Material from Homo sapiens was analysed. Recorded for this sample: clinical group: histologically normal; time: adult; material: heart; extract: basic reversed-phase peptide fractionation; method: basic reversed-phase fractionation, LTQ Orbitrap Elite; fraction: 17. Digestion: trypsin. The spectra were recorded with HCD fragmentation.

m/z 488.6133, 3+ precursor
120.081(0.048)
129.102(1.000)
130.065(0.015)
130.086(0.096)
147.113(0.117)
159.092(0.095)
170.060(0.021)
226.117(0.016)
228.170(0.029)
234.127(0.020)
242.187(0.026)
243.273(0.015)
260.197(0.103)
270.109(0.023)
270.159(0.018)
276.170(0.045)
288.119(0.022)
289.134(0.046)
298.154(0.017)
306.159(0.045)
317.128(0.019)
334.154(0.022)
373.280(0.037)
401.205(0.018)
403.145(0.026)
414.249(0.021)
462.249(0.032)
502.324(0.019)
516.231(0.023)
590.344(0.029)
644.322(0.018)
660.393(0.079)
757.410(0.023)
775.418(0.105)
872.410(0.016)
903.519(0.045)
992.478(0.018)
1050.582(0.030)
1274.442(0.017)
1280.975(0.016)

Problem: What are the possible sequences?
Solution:
1. VKWFKN[Deamidated]GTEILK | confident, 99%

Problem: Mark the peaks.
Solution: {"y1": 147.113, "y2": 260.197, "y3": 373.280, "y4": 502.324, "y6": 660.393, "y7": 775.418, "y8": 903.519, "y9": 1050.582, "b2": 228.170, "b3": 414.249, "y1-H2O": 129.102, "y1-NH3": 130.086, "y2-H2O": 242.187, "y7-H2O": 757.410, "GTE-H2O internal": 270.109, "GTE internal": 288.119, "GTEI internal": 401.205, "N[Deamidated]GTE internal": 403.145, "KWF internal": 462.249, "KWFK internal": 590.344, "Imm-F": 120.081, "Imm-W": 159.092}

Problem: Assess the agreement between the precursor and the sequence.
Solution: Theoretical m/z 488.6134; mass error -0.2 ppm.